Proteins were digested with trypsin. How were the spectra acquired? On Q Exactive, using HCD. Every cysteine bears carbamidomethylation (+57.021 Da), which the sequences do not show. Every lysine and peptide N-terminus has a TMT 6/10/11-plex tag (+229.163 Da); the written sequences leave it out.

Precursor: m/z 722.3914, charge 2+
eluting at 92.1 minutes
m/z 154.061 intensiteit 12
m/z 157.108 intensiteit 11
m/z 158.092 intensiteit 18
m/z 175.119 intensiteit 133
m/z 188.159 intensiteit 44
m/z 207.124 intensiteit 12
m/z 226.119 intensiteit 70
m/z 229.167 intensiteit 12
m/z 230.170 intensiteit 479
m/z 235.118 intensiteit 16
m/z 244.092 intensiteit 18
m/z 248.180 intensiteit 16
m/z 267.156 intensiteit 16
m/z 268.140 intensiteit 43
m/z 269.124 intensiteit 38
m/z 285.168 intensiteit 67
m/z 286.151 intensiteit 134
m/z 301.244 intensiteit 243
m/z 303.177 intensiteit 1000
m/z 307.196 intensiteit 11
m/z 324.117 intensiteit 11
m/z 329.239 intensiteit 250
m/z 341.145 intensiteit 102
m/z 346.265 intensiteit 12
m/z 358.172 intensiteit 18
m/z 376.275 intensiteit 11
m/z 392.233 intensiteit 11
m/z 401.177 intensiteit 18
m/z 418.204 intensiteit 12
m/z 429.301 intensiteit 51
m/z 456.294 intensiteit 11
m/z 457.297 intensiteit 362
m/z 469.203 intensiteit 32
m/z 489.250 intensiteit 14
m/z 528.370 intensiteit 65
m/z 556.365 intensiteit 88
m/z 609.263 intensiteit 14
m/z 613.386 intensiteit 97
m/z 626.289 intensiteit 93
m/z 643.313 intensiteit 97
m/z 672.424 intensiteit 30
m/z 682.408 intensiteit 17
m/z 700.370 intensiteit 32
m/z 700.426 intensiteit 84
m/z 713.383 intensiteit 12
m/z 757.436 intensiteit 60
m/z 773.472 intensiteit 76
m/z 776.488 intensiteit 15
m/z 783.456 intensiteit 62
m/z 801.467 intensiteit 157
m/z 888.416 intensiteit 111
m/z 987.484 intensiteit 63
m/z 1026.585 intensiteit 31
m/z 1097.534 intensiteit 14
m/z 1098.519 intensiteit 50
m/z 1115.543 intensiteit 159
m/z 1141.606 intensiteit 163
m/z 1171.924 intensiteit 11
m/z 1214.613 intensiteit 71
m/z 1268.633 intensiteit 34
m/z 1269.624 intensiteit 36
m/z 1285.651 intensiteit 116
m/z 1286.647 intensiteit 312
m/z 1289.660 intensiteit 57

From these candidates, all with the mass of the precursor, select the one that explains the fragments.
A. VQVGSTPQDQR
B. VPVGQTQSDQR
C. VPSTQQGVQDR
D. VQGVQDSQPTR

Answer: A, VQVGSTPQDQR.

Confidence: 99%
Assignments: 157.108 y1-H2O, 158.092 y1-NH3, 175.119 y1, 226.119 PQ internal, 230.170 whole tag, 244.092 QD internal, 285.168 y2-H2O, 286.151 y2-NH3, 301.244 a1, 303.177 y2, 329.239 b1, 341.145 PQD internal, 401.177 y3-NH3, 418.204 y3, 429.301 a2, 457.297 b2, 469.203 PQDQ internal, 528.370 a3, 556.365 b3, 613.386 b4, 626.289 y5-NH3, 643.313 y5, 672.424 a5, 682.408 b5-H2O, 700.426 b5, 713.383 prec-H2O++, 773.472 a6, 783.456 b6-H2O, 801.467 b6, 888.416 y8, 987.484 y9, 1026.585 b8, 1097.534 y10-H2O, 1098.519 y10-NH3, 1115.543 y10, 1141.606 b9